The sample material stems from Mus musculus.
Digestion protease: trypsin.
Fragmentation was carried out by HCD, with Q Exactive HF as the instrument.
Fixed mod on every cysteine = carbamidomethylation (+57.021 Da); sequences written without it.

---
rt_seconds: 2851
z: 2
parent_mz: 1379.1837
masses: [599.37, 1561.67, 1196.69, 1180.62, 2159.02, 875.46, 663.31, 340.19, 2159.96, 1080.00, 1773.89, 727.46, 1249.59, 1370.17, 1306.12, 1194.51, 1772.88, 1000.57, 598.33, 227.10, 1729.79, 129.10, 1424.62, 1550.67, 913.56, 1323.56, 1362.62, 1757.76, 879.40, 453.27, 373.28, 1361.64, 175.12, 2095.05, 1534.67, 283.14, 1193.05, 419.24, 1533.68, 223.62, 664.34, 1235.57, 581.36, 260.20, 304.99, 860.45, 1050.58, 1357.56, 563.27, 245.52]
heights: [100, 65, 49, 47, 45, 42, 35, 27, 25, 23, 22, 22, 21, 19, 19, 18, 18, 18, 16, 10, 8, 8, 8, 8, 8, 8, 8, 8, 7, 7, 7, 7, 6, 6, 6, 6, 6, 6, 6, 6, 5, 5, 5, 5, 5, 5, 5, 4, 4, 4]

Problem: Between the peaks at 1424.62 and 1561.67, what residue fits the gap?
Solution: That is a gap of 137.05, so it matches histidine (H) (residue mass 137.06).

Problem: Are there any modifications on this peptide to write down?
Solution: No.

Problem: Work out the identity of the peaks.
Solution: y5 = 599.37 | b13 = 1561.67 | y10 = 1196.69 | b5 = 663.31 | int PEI = 340.19 | b18^2 = 1080.00 | y6 = 727.46 | b21^2 = 1249.59 | precursor-H2O^2 = 1370.17 | b22^2 = 1306.12 | b10 = 1194.51 | y8 = 1000.57 | int PVSWK = 598.33 | int PE = 227.10 | y1-H2O = 129.10 | b12 = 1424.62 | b11 = 1323.56 | b15^2 = 879.40 | int PEII = 453.27 | y3 = 373.28 | y18 = 2095.05 | a13 isotope = 1534.67 | b20^2 = 1193.05 | b3 = 419.24 | a13 = 1533.68 | y5-H2O = 581.36 | y2 = 260.20

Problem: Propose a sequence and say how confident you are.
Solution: VYREDETATEETHPVSWKPEIIK, 0.99

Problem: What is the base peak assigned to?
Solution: mz=599.37; ion=y5; description=the last 5 residues (PEIIK), charge 1+

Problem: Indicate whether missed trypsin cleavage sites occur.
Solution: 1 in total, after R3.